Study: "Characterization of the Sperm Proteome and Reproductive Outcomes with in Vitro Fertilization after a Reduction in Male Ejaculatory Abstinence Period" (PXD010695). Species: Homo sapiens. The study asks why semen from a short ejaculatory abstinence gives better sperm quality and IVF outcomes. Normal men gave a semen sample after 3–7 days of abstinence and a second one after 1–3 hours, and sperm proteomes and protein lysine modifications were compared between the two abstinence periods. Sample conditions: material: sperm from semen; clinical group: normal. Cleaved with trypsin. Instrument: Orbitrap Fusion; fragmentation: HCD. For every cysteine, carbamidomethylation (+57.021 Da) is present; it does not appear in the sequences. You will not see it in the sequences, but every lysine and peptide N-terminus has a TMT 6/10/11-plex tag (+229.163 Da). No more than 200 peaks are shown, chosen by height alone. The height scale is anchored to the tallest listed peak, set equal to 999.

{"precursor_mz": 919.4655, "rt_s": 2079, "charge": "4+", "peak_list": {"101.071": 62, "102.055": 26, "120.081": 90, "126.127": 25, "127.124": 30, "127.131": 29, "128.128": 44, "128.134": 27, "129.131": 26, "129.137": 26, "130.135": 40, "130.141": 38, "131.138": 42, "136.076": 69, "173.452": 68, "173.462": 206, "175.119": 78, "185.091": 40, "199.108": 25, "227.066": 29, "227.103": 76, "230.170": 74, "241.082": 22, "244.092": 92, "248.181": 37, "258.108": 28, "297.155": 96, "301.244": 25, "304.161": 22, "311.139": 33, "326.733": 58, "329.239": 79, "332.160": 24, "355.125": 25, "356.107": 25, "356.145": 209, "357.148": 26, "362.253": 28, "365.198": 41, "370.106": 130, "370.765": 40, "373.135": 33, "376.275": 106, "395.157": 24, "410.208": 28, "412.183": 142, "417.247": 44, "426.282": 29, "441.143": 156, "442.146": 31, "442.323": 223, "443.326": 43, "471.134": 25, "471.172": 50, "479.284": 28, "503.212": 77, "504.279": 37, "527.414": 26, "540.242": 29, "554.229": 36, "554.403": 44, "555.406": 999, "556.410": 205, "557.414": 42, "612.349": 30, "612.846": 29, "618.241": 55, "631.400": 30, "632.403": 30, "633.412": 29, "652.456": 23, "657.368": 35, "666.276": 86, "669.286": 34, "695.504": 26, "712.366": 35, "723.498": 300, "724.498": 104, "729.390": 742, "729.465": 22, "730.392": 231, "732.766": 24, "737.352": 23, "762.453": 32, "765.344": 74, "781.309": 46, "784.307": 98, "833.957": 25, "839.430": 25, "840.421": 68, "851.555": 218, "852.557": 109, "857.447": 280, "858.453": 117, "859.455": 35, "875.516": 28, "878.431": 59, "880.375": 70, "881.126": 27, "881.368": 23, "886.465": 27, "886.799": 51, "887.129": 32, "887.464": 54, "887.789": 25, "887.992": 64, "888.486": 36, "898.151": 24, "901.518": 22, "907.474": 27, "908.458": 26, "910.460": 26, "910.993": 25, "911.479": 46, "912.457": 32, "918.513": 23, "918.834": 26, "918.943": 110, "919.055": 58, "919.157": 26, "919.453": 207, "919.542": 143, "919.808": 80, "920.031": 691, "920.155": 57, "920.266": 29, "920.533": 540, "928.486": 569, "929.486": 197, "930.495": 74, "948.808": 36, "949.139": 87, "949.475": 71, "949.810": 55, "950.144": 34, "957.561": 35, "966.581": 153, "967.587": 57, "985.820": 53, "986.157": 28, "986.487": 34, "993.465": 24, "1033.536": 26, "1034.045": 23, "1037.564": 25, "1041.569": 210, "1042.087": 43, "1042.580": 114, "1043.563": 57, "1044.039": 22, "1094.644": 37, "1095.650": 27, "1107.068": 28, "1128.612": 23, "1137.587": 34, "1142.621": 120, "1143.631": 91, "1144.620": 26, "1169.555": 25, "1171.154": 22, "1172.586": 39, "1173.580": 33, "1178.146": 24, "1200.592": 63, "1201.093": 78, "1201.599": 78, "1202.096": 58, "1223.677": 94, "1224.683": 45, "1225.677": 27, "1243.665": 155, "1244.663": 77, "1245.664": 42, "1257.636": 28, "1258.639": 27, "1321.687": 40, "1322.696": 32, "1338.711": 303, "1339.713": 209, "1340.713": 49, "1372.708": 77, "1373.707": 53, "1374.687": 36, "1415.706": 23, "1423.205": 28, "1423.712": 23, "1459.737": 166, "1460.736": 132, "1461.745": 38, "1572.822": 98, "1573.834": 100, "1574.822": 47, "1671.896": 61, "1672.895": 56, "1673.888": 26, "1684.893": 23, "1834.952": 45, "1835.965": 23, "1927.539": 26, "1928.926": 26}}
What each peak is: [(175.119, "y1 +R"), (304.161, "y2 +E"), (417.247, "y3 +L"), (504.279, "y4 +S"), (729.390, "y6 +PQ"), (365.198, "y6++"), (857.447, "y7 +Q"), (928.486, "y8 +A"), (1041.569, "y9 +L"), (1142.621, "y10 +T"), (1243.665, "y11 +T"), (1372.708, "y12 +E"), (1459.737, "y13 +S"), (1572.822, "y14 +L"), (1671.896, "y15 +V"), (1834.952, "y16 +Y"), (329.239, "b1 +V"), (442.323, "b2 +L"), (555.406, "b3 +L"), (652.456, "b4 +P"), (723.498, "b5 +A"), (851.555, "b6 +Q"), (966.581, "b7 +D"), (1094.644, "b8 +Q"), (1223.677, "b9 +E"), (1338.711, "b10 +D"), (712.366, "y6-NH3"), (839.430, "y7-H2O"), (840.421, "y7-NH3"), (1321.687, "b10-NH3"), (301.244, "a1"), (527.414, "a3"), (695.504, "a5"), (199.108, "int. PE-CO"), (227.103, "int. PE"), (244.092, "int. QD"), (258.108, "int. QE"), (297.155, "int. PAQ"), (311.139, "int. FY"), (355.125, "int. DQE-H2O"), (356.145, "int. PEE"), (373.135, "int. DQE"), (410.208, "int. FYV"), (412.183, "int. PAQD"), (471.172, "int. EDPE"), (503.212, "int. PEEF"), (540.242, "int. PAQDQ"), (666.276, "int. PEEFY"), (669.286, "int. PAQDQE"), (765.344, "int. PEEFYV"), (101.071, "Q immonium"), (102.055, "E immonium"), (120.081, "F immonium"), (136.076, "Y immonium"), (230.170, "tag ion"), (126.127, "reporter"), (127.124, "reporter"), (127.131, "reporter"), (128.128, "reporter"), (128.134, "reporter"), (129.131, "reporter"), (129.137, "reporter"), (130.135, "reporter"), (130.141, "reporter"), (131.138, "reporter"), (357.148, "int. PEE iso1"), (443.326, "b2 iso1"), (556.410, "b3 iso1"), (557.414, "b3 iso2"), (724.498, "b5 iso1"), (730.392, "y6 iso1"), (852.557, "b6 iso1"), (858.453, "y7 iso1"), (859.455, "y7 iso2"), (929.486, "y8 iso1"), (930.495, "y8 iso2"), (967.587, "b7 iso1"), (1042.580, "y9 iso1"), (1095.650, "b8 iso1"), (1143.631, "y10 iso1"), (1224.683, "b9 iso1"), (1225.677, "b9 iso2"), (1244.663, "y11 iso1"), (1245.664, "y11 iso2"), (1322.696, "b10-NH3 iso1"), (1339.713, "b10 iso1"), (1340.713, "b10 iso2"), (1373.707, "y12 iso1"), (1460.736, "y13 iso1"), (1461.745, "y13 iso2"), (1573.834, "y14 iso1"), (1672.895, "y15 iso1"), (1673.888, "y15 iso2"), (1835.965, "y16 iso1")]
What it could be:
#1 VLLPAQDQEDPEEFYVLSETTLAQPQSLER	90%
PTMs: only the fixed ones
Chemical formula: C160[13C]4H257N38[15N]O56
Calculated mass: 3673.8566 Da
Precursor mass error: -6.4 ppm
Explained intensity: 62%
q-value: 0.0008
Taxon: Homo sapiens
Observed mass: 3673.833 Da
Order not fixed by the main ion series: P11-F14, P25-Q26